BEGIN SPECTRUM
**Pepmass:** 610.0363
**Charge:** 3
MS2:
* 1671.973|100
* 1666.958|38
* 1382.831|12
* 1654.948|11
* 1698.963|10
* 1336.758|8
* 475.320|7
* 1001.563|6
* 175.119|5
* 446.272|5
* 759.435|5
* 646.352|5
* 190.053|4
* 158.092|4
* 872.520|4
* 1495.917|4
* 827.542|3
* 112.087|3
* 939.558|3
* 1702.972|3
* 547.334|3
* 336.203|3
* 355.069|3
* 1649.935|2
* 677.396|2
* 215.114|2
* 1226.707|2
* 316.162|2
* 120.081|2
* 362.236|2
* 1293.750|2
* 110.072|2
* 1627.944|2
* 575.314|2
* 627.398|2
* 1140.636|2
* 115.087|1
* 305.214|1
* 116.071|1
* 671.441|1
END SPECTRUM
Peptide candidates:
  (+304.21)-GIPVREILAELTGR - 0.99
Chemical formula: C75[13C]7H143N21[15N]2O23 | Precursor error: -1.7 ppm | Explained intensity: 32% | Bond coverage: 11 of 13 | Source protein: Pyruvate dehydrogenase E1 component subunit alpha (PDHA1, A0A9F5N4L9) | Protein positions: 73-86 | Taxon: Python bivittatus
Ions assigned: R-NH3 immonium at 112.087 | y1-NH3 at 158.092 | y1 at 175.119 | y2-NH3 at 215.114 | whole tag at 305.214 | y3-NH3 at 316.162 | b1 at 362.236 | y4 at 446.272 | b2 at 475.320 | y5 at 575.314 | b9++ at 627.398 | y6 at 646.352 | b4 at 671.441 | y12++ at 677.396 | y7 at 759.435 | b5 at 827.542 | y8 at 872.520 | b6-NH3 at 939.558 | y9 at 1001.563 | y10-NH3 at 1140.636 | y12-NH3 at 1336.758 | b10 at 1382.831 | b11 at 1495.917

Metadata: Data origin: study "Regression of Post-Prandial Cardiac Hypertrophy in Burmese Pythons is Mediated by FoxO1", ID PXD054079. The sample originates from Python bivittatus. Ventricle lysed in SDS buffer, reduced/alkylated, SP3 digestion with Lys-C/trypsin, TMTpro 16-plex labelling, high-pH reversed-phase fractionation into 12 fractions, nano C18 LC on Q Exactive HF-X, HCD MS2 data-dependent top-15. Sample conditions: material: heart ventricle tissue; mixed: pooled feeding timepoints (TMT multiplex). Proteolysis was carried out with trypsin. Acquisition was done on Q Exactive HF-X. Note that fragments of known charge are reported as if singly charged.